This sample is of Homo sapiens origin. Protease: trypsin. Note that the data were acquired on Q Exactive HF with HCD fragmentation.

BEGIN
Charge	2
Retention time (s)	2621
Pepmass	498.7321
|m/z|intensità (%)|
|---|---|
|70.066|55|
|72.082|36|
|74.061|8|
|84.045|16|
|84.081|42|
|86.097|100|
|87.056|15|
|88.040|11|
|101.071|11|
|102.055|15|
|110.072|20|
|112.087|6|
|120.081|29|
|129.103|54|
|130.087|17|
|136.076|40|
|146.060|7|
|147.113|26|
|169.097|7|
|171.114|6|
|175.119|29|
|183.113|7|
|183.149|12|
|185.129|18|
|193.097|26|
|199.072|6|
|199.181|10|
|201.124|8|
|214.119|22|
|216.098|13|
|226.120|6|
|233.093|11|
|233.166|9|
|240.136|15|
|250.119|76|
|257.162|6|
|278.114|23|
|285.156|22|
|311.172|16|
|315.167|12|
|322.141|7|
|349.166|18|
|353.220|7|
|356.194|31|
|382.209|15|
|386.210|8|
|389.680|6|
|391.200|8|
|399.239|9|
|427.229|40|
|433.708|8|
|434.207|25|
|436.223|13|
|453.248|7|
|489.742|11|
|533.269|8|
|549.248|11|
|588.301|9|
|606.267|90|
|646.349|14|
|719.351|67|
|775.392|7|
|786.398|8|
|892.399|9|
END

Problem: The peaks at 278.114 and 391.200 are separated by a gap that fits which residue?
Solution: That is a gap of 113.086, so it matches leucine or isoleucine (L/I) (residue mass 113.084).

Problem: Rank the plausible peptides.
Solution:
1. NYLGAEC[Propionamide]R, 90%

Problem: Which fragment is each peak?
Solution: 175.119 y1, 349.166 y2, 549.248 y4, 606.267 y5, 719.351 y6, 278.114 b2, 391.200 b3, 87.056 a1, 250.119 a2, 84.045 imm. E-H2O, 86.097 imm. L/I, 102.055 imm. E, 112.087 imm. R-NH3, 136.076 imm. Y

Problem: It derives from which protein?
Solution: Protein flightless-1 homolog (FLII, Q13045), residues 570 to 577.